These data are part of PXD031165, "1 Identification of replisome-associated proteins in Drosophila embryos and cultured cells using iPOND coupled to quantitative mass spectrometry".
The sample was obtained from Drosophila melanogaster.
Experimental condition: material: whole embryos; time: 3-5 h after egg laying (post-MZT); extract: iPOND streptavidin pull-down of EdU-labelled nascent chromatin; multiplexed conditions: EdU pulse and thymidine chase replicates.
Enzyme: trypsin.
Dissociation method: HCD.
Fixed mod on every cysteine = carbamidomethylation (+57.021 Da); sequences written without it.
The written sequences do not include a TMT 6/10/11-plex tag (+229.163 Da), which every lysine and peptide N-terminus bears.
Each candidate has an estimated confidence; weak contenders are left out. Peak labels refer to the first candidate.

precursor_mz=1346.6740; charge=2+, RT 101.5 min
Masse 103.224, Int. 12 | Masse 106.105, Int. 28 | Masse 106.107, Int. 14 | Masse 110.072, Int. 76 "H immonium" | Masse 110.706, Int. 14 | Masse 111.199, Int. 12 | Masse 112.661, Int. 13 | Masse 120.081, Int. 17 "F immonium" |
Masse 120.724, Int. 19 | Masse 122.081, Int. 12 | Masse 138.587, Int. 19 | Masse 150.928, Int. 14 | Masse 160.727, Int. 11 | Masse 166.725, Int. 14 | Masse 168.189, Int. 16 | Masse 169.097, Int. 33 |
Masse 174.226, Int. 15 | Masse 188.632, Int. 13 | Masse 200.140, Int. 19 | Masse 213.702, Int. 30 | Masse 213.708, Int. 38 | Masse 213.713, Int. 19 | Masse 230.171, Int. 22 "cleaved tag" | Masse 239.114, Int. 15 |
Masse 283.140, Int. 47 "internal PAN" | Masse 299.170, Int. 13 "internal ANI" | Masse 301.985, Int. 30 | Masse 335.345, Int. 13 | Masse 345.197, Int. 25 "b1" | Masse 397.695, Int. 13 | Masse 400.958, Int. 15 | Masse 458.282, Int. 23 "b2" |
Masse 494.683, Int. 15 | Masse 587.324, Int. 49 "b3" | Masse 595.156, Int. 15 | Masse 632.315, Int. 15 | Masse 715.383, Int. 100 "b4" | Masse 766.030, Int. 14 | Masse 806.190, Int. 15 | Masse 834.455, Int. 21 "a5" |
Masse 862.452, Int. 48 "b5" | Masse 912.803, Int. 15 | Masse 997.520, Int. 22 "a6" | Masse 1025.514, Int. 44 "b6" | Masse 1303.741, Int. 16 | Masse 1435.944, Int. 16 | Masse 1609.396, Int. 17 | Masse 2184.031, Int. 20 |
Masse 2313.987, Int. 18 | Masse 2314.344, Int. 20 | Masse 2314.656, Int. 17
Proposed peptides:
#1 DIEQFYHTTIEEMPANIADLI	strong, 90%
Mods: only the fixed ones
Formula: C118[13C]4H187N26[15N]O39S
Bonds covered: 6 of 20
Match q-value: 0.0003
Stretches of unproven order: H7-I21